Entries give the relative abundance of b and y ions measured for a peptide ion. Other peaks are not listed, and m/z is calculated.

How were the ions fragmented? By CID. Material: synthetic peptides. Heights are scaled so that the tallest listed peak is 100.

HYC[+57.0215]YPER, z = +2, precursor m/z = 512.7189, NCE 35
175.119 [8] y1
301.130 [53] b2
304.162 [1] y2
361.142 [1] b5++
362.658 [1] y5++
401.214 [10] y3
444.189 [7] y6++
461.160 [3] b3
564.278 [23] y4
624.224 [7] b4
721.276 [1] b5
724.308 [100] y5
850.319 [14] b6
887.372 [68] y6

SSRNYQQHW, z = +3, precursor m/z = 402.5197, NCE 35
166.090 [1] b3++
175.071 [12] b2
205.097 [22] y1
223.111 [5] b4++
235.611 [4] y3++
299.640 [21] y4++
304.643 [63] b5++
331.172 [6] b3
342.156 [21] y2
368.672 [62] b6++
381.172 [77] y5++
432.702 [5] b7++
438.193 [3] y6++
445.215 [45] b4
470.215 [100] y3
501.231 [70] b8++
516.244 [77] y7++
559.760 [52] y8++
598.273 [37] y4
608.279 [22] b5
736.337 [2] b6
761.337 [2] y5
864.396 [2] b7
875.379 [1] y6

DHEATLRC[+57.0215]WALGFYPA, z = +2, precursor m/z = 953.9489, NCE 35
350.171 [3] y3
382.136 [1] b3
453.173 [1] b4
492.222 [1] b8++
497.239 [1] y4
554.221 [1] b5
554.261 [1] y5
620.780 [2] b10++
620.800 [2] y10++
667.305 [3] b6
667.345 [3] y6
677.322 [7] b11++
677.342 [7] y11++
705.833 [13] b12++
738.382 [1] y7
779.367 [48] b13++
823.406 [2] b7
860.899 [100] b14++
896.435 [2] y15++
909.425 [6] b15++
924.461 [2] y8
983.436 [1] b8
1084.492 [1] y9
1169.516 [3] b9
1240.553 [9] b10
1240.593 [9] y10
1353.637 [12] b11
1353.677 [12] y11
1410.658 [2] b12
1454.725 [1] y12
1525.762 [1] y13
1557.727 [10] b13
1654.805 [1] y14
1720.790 [6] b14

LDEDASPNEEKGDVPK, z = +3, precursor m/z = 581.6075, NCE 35
229.118 [12] b2
244.166 [1] y2
258.145 [1] y5++
322.192 [1] y6++
343.234 [3] y3
358.161 [3] b3
386.714 [1] y7++
451.235 [1] y8++
458.261 [1] y4
473.188 [5] b4
508.256 [1] y9++
515.282 [1] y5
544.225 [5] b5
556.783 [20] y10++
600.299 [33] y11++
631.257 [1] b6
635.817 [34] y12++
643.281 [1] b12++
643.377 [1] y6
693.331 [36] y13++
700.794 [2] b13++
728.310 [1] b7
757.852 [100] y14++
772.420 [1] y7
815.366 [31] y15++
842.353 [1] b8
901.463 [1] y8
971.395 [1] b9
1015.505 [1] y9
1100.438 [1] b10
1112.558 [1] y10
1199.590 [1] y11
1270.627 [1] y12